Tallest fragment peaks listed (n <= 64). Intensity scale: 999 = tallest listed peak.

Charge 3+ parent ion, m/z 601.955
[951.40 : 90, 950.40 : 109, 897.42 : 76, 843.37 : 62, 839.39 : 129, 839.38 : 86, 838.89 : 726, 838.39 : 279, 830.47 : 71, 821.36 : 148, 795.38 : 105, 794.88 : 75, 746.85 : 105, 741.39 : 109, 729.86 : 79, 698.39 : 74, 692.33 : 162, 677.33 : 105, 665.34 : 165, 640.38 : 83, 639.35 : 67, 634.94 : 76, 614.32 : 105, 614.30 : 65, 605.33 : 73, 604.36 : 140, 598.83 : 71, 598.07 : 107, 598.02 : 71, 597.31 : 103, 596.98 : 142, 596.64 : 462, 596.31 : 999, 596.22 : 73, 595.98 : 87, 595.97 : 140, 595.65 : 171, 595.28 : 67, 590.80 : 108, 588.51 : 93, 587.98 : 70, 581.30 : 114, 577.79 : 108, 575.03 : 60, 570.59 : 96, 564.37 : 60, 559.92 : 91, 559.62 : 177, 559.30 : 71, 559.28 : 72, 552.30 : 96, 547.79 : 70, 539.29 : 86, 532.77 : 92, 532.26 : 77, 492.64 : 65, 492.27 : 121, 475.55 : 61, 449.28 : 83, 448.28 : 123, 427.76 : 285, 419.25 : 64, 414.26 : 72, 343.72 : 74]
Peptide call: KSMEKHIEEDEVRSS (prob. 99%)
PTMs: none
Bond coverage: 9 of 14
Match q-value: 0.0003
Species: Homo sapiens
Observed mass: 1802.843 Da
Specificity: one end was not made by the enzyme
Order taken from the database: M3-K5, V12-S15
Fragment matches:
y4	448.28
y6	692.33
y7	821.36
y8	950.40
y9^2	532.26
y13^2	794.88
y14^2	838.39
y14^3	559.62
b5	604.36
b6	741.39
b7^2	427.76
b8^2	492.27
b10^2	614.32
b9-H2O^2	547.79
precursor-H2O^3	596.31

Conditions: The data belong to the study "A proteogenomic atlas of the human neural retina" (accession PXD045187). Sample source (organism): Homo sapiens. Sample details: material: neural retina; clinical group: healthy (no visual impairment). The digesting enzyme was chymotrypsin. Recorded on timsTOF Pro 2. Fragment masses are of low resolution, good to about 0.5 m/z.